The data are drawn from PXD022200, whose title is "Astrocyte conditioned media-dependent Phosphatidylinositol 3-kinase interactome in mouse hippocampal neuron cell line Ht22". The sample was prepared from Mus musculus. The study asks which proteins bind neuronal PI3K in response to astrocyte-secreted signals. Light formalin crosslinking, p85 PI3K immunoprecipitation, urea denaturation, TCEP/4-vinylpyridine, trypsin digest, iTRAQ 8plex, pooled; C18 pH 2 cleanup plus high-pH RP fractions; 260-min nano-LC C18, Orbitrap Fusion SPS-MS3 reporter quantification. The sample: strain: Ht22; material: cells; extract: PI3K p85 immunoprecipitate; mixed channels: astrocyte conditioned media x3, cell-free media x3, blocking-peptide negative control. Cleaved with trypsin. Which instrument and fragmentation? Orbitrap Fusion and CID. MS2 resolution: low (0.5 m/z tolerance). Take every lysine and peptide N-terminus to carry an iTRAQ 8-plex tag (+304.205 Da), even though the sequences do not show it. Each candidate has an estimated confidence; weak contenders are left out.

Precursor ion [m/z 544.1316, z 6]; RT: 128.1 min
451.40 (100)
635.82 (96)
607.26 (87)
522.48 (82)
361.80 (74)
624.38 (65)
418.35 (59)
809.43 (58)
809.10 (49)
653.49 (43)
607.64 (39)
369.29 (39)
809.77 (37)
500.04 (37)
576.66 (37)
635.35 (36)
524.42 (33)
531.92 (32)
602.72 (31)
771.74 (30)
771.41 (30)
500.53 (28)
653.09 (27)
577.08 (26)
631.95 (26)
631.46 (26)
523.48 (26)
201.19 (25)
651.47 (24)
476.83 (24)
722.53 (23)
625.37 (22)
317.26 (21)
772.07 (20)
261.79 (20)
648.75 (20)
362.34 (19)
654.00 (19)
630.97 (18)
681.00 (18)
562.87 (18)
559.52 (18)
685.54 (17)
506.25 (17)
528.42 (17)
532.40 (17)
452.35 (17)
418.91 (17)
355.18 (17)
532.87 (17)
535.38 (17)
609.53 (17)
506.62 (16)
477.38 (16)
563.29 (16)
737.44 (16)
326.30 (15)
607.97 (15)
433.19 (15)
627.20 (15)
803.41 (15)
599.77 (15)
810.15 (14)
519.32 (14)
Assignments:
y4^2+: 361.80
y5^2+: 418.35
y1: 451.40
y1 iso1: 452.35
b2: 477.38
y2: 522.48
y2 iso1: 523.48
y7^2+: 531.92
b3: 624.38
b3 iso1: 625.37
y3: 651.47
y4: 722.53
b4: 737.44
Ranked matches:
1. N[Deamidated]GFIQSLKDDPSQSANLLAEAK, 0.85
2. other, 0.15
Formula: C122[13C]21H235N36[15N]3O46
Monoisotopic mass: 3258.7864 Da
Error: -12.4 ppm
Backbone bonds with an ion: 9 of 21
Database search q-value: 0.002
Source protein: Immunoglobulin G-binding protein A (spa, P38507)
Observed mass: 3258.746 Da
Order not shown by the fragments: N1-G2, Q5-A15, N16-L17